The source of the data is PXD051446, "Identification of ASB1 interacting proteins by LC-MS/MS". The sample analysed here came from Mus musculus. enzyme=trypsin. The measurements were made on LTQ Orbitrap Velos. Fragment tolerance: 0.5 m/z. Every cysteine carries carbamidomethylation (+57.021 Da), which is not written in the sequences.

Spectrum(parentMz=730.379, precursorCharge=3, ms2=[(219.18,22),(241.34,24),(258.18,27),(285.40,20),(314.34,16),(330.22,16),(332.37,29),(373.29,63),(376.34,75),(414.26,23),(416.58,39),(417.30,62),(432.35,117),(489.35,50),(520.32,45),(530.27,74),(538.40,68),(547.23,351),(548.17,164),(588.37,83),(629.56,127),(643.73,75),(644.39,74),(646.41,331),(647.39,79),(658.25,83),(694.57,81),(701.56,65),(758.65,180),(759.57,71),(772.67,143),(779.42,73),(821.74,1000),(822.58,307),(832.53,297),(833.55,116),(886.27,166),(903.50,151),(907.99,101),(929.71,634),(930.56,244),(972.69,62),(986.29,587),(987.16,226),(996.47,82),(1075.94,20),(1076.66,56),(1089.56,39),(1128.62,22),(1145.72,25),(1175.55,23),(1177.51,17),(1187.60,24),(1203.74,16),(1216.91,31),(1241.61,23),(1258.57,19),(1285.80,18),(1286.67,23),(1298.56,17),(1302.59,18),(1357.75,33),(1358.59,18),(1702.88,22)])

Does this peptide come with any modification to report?
No, none.

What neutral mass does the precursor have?
Evaluating 3 × (m/z − 1.00728) gives 2188.115 Da.

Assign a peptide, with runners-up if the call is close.
AFLSEPIGEKDVAWVDGISR
Chance of being right: 99%

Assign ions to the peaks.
{"821.74": "y15++", "929.71": "y17++", "986.29": "y18++", "547.23": "y5", "646.41": "y6", "832.53": "y7", "758.65": "b7", "886.27": "y16++", "903.50": "y8", "772.67": "b14++", "629.56": "y6-NH3", "432.35": "y4", "833.55": "y7 13C", "907.99": "b17++", "647.39": "y6 13C", "759.57": "b7 13C", "520.32": "a5", "1357.75": "b13", "332.37": "b3", "1187.60": "b11", "1286.67": "b12", "414.26": "y4-H2O", "219.18": "b2", "1358.59": "b13 13C"}

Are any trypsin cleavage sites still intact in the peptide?
1 in total, after K10.

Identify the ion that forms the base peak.
m/z 821.74 is identified as y15++, representing the last 15 residues (PIGEKDVAWVDGISR), charge 2+.

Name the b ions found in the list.
b2, b3, b7, b11, b12, b13, b14 and b17.